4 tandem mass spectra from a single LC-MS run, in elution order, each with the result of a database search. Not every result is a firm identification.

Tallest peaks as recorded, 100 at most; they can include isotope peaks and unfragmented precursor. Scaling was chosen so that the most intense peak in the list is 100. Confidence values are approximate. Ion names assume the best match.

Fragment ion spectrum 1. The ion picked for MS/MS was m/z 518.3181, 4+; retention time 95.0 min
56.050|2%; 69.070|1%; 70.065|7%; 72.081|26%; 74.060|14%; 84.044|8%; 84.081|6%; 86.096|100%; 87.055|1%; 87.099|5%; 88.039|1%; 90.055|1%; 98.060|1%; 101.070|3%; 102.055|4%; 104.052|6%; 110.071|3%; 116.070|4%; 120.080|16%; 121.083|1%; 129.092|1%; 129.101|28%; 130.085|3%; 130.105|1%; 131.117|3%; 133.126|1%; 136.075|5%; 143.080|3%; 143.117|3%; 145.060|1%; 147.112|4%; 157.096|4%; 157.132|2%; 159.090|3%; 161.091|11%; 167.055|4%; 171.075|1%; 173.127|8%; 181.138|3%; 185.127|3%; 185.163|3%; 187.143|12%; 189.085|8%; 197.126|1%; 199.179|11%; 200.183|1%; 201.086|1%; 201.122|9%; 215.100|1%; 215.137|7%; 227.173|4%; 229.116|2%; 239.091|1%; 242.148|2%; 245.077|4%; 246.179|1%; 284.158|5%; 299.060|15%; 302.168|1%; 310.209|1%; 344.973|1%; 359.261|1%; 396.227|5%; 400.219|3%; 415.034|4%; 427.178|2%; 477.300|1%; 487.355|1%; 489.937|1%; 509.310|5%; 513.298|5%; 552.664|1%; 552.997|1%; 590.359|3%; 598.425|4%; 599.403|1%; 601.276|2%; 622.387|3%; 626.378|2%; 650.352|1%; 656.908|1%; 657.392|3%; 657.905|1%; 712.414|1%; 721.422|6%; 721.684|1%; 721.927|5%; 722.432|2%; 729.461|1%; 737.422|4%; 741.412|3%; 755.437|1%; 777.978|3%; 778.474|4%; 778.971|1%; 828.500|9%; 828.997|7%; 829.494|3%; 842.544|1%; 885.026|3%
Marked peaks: 147.112 -> y1, 74.060 -> y1^2, 246.179 -> y2, 359.261 -> y3, 487.355 -> y4, 599.403 -> y10^2, 656.908 -> y11^2, 721.422 -> y12^2, 777.978 -> y13^2, 828.500 -> y14^2, 552.664 -> y14^3, 885.026 -> y15^2, 590.359 -> y15^3, 189.085 -> b2, 302.168 -> b3, 129.101 -> y1-H2O, 130.085 -> y1-NH3, 477.300 -> y8-NH3^2, 712.414 -> y12-H2O^2, 171.075 -> b2-H2O, 284.158 -> b3-H2O, 161.091 -> a2, 173.127 -> SL-CO internal, 187.143 -> LT-CO internal, 197.126 -> LT-H2O internal, 199.179 -> LL-CO internal, 201.122 -> SL internal, 215.100 -> DV internal, 215.137 -> LT internal, 227.173 -> LL internal, 245.077 -> ED internal, 72.081 -> Imm-V, 84.044 -> Imm-E-H2O, 84.081 -> Imm-K-NH3, 86.096 -> Imm-L/I, 88.039 -> Imm-D, 101.070 -> Imm-Q, 102.055 -> Imm-E, 87.099 -> Imm-L/I isotope, 130.105 -> y1-H2O isotope, 200.183 -> LL-CO internal isotope, 552.997 -> y14^3 isotope, 721.927 -> y12^2 isotope, 722.432 -> y12^2 2nd isotope, 778.474 -> y13^2 isotope, 778.971 -> y13^2 2nd isotope, 828.997 -> y14^2 isotope, 829.494 -> y14^2 2nd isotope
Proposed sequence: TSLLTLEDVKQELIKLVK [confident, 99%]
Bonds covered: 11 of 17
Neutral mass: 2069.243 Da
Order not fixed by the main ion series: T1-S2, V9-I14

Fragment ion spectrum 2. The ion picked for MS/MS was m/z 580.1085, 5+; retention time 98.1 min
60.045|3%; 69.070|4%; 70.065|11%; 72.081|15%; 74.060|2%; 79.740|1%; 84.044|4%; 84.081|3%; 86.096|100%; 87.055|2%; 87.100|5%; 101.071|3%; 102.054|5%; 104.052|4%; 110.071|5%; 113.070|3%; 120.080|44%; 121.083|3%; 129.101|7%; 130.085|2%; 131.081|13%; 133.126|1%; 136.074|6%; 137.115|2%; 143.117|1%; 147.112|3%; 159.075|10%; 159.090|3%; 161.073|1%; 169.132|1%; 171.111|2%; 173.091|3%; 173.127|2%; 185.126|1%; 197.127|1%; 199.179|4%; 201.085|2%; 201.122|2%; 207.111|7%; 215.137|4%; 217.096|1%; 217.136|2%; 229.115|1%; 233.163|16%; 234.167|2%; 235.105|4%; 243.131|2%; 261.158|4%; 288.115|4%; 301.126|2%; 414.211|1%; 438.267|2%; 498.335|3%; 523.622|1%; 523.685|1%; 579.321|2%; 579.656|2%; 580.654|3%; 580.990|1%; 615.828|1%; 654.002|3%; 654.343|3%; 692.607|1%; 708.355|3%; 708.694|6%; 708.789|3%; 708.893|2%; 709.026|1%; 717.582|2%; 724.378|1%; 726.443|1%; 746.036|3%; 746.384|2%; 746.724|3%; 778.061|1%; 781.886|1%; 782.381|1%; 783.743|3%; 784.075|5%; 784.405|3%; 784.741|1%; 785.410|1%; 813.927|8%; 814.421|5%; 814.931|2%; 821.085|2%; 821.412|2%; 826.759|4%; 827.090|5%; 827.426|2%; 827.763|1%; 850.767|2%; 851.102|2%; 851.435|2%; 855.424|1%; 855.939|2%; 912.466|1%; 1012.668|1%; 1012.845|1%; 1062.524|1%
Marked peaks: 147.112 -> y1, 74.060 -> y1^2, 438.267 -> y3, 724.378 -> y11^2, 855.424 -> y13^2, 654.002 -> y15^3, 708.355 -> y16^3, 783.743 -> y18^3, 826.759 -> y19^3, 261.158 -> b2, 129.101 -> y1-H2O, 130.085 -> y1-NH3, 233.163 -> a2, 131.081 -> SA-CO internal, 159.075 -> SA internal, 173.091 -> AE-CO internal, 201.085 -> AE internal, 207.111 -> FS-CO internal, 215.137 -> EI-CO internal, 217.096 -> FS-H2O internal, 235.105 -> FS internal, 243.131 -> EI internal, 288.115 -> SAE internal, 301.126 -> YH internal, 414.211 -> IYH internal, 60.045 -> Imm-S, 84.044 -> Imm-E-H2O, 84.081 -> Imm-K-NH3, 86.096 -> Imm-L/I, 101.071 -> Imm-Q, 102.054 -> Imm-E, 110.071 -> Imm-H, 120.080 -> Imm-F, 136.074 -> Imm-Y, 87.100 -> Imm-L/I isotope, 121.083 -> Imm-F isotope, 234.167 -> a2 isotope, 654.343 -> y15^3 isotope, 708.694 -> y16^3 isotope, 709.026 -> y16^3 2nd isotope, 784.075 -> y18^3 isotope, 784.405 -> y18^3 2nd isotope, 784.741 -> y18^3 3rd isotope, 827.090 -> y19^3 isotope, 827.426 -> y19^3 2nd isotope, 827.763 -> y19^3 3rd isotope
Proposed sequence: IFSAEIIYHLFDAFTKYRQDYKK [probable, 90%]
Bonds covered: 9 of 22
Neutral mass: 2895.506 Da
Order not fixed by the main ion series: I1-F2, S3-A4, H9-L10, F11-D12, A13-D20, Y21-K22

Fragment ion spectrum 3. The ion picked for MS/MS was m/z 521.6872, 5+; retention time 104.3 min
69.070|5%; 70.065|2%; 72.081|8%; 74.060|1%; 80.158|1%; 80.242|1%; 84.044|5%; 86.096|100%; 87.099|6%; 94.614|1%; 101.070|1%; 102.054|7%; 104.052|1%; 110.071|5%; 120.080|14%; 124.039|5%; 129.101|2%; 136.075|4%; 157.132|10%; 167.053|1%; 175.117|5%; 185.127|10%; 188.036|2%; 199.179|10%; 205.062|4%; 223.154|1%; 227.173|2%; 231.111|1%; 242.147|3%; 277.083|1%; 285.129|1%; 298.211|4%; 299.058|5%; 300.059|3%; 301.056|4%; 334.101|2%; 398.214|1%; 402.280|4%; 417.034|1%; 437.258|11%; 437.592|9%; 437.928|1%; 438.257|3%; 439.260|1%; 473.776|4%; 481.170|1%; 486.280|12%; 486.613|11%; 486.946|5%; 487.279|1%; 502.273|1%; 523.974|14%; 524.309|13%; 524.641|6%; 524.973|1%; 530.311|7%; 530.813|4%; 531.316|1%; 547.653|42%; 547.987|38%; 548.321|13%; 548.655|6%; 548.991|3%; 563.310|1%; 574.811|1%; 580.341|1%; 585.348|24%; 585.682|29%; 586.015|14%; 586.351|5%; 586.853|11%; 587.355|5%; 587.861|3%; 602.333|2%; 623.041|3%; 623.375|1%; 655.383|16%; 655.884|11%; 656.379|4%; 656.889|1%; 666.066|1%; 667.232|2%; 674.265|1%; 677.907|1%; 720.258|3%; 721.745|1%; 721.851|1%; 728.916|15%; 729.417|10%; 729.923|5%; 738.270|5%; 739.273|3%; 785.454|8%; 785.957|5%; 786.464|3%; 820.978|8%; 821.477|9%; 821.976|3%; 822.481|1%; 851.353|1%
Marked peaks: 175.117 -> y1, 402.280 -> y3, 473.776 -> y8^2, 530.311 -> y9^2, 586.853 -> y10^2, 655.383 -> y11^2, 437.258 -> y11^3, 728.916 -> y12^2, 486.280 -> y12^3, 785.454 -> y13^2, 523.974 -> y13^3, 820.978 -> y14^2, 547.653 -> y14^3, 585.348 -> y15^3, 623.041 -> y16^3, 205.062 -> b2, 334.101 -> b3, 481.170 -> b4, 667.232 -> b6, 738.270 -> b7, 851.353 -> b8, 720.258 -> b7-H2O, 157.132 -> AI-CO internal, 185.127 -> AI internal, 199.179 -> II-CO internal, 227.173 -> II internal, 242.147 -> GAI internal, 277.083 -> M[Oxidation]E internal, 285.129 -> FH internal, 298.211 -> AII internal, 398.214 -> LFH internal, 72.081 -> Imm-V, 74.060 -> Imm-T, 84.044 -> Imm-E-H2O, 86.096 -> Imm-L/I, 102.054 -> Imm-E, 104.052 -> Imm-M, 110.071 -> Imm-H, 120.080 -> Imm-F, 87.099 -> Imm-L/I isotope, 437.592 -> y11^3 isotope, 437.928 -> y11^3 2nd isotope, 486.613 -> y12^3 isotope, 486.946 -> y12^3 2nd isotope, 487.279 -> y12^3 3rd isotope, 524.309 -> y13^3 isotope, 524.641 -> y13^3 2nd isotope, 524.973 -> y13^3 3rd isotope, 530.813 -> y9^2 isotope, 531.316 -> y9^2 2nd isotope, 547.987 -> y14^3 isotope, 548.321 -> y14^3 2nd isotope, 548.655 -> y14^3 3rd isotope, 585.682 -> y15^3 isotope, 586.015 -> y15^3 2nd isotope, 586.351 -> y15^3 3rd isotope, 587.355 -> y10^2 isotope, 587.861 -> y10^2 2nd isotope, 623.375 -> y16^3 isotope, 655.884 -> y11^2 isotope, 729.417 -> y12^2 isotope, 729.923 -> y12^2 2nd isotope, 739.273 -> b7 isotope, 785.957 -> y13^2 isotope, 786.464 -> y13^2 2nd isotope, 821.477 -> y14^2 isotope, 821.976 -> y14^2 2nd isotope, 822.481 -> y14^2 3rd isotope
Proposed sequence: GM[Oxidation]EFEGAIIALFHLLATRTDKVR [confident, 99%]
Bonds covered: 15 of 22
Neutral mass: 2603.400 Da
Order not fixed by the main ion series: G1-M2, E5-G6, A16-D20, K21-V22

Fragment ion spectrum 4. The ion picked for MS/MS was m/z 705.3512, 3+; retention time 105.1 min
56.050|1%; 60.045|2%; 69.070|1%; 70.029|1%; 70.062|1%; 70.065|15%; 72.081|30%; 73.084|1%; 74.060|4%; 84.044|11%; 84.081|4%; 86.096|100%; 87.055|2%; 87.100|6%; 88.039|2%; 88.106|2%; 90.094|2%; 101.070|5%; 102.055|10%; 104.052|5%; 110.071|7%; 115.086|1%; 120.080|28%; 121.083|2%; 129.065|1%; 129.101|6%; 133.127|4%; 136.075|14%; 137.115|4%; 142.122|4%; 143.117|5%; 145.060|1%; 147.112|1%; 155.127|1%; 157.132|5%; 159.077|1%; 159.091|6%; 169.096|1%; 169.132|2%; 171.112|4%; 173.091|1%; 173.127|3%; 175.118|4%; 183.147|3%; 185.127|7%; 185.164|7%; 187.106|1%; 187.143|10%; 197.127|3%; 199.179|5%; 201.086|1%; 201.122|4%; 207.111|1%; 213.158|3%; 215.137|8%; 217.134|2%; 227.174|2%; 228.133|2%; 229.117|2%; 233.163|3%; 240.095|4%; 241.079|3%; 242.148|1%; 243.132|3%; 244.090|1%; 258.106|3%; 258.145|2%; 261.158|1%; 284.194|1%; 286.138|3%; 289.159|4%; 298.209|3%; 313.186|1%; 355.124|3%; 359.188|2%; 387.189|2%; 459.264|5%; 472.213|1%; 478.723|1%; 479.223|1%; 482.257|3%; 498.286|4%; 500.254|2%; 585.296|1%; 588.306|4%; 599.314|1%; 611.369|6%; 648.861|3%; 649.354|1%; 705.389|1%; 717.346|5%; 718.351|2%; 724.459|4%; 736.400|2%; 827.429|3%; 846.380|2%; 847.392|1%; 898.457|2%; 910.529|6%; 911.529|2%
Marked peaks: 175.118 -> y1, 289.159 -> y2, 459.264 -> y4, 588.306 -> y5, 717.346 -> y6, 846.380 -> y7, 500.254 -> b5, 599.314 -> b6, 827.429 -> b8, 898.457 -> b9, 286.138 -> y5-NH3^2, 478.723 -> y8-H2O^2, 74.060 -> a1, 171.112 -> a2, 157.132 -> AL-CO internal, 185.127 -> AL internal, 185.164 -> IV-CO internal, 201.122 -> LD-CO internal, 213.158 -> IV internal, 215.137 -> LE-CO internal, 228.133 -> IN internal, 229.117 -> LD internal, 240.095 -> EQ-H2O internal, 243.132 -> LE internal, 258.106 -> EQ internal, 70.065 -> Imm-P, 72.081 -> Imm-V, 84.044 -> Imm-E-H2O, 86.096 -> Imm-L/I, 87.055 -> Imm-N, 88.039 -> Imm-D, 101.070 -> Imm-Q, 102.055 -> Imm-E, 104.052 -> Imm-M, 73.084 -> Imm-V isotope, 87.100 -> Imm-L/I isotope, 479.223 -> y8-H2O^2 isotope, 718.351 -> y6 isotope
Proposed sequence: TPMGIVLDALEQQ[Deamidated]EEGINR [likely, 80%]; else TPMGIVLDALEQ[Deamidated]QEEGINR [unlikely, 15%]
Same sequence; the site is what is uncertain.
Neutral mass: 2113.032 Da

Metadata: Species sampled: Homo sapiens. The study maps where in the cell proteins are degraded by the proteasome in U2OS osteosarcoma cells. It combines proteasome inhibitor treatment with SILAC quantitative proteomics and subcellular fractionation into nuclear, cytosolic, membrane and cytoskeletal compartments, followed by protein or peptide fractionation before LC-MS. SILAC-labelled U2OS cells treated with proteasome inhibitor or control; subcellular fractionation (cytosol, nucleus, membrane, cytoskeleton, total lysate); protein/peptide fractionation; trypsin digestion; LC-MS/MS on Q Exactive. Sample details: strain: U2OS; material: cells; method: SILAC labelling, Q Exactive. Protein digestion was performed with trypsin. The fragmentation method was HCD.